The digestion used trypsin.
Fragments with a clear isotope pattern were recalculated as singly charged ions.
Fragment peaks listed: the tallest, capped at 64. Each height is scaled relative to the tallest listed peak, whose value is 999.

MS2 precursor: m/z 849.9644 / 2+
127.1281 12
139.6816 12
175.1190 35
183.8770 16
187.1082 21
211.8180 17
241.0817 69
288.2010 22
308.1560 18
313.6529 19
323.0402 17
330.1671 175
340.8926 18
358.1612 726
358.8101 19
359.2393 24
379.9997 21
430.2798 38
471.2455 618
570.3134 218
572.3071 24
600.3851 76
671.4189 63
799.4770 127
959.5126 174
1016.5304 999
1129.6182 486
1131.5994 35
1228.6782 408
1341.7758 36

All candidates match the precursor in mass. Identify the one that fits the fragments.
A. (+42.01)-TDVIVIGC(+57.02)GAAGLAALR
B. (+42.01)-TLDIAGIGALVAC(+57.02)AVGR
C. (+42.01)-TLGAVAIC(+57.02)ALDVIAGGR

(A)
Matched ions (b and y): 15 for A, 1 for B and 1 for C.

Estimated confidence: 99%
Peaks accounted for: 175.1190: y1; 288.2010: y2; 359.2393: y3; 430.2798: y4; 600.3851: y6; 671.4189: y7; 799.4770: y9; 959.5126: y10; 1016.5304: y11; 1129.6182: y12; 1228.6782: y13; 1341.7758: y14; 358.1612: b3; 471.2455: b4; 570.3134: b5; 241.0817: b2-H2O; 330.1671: a3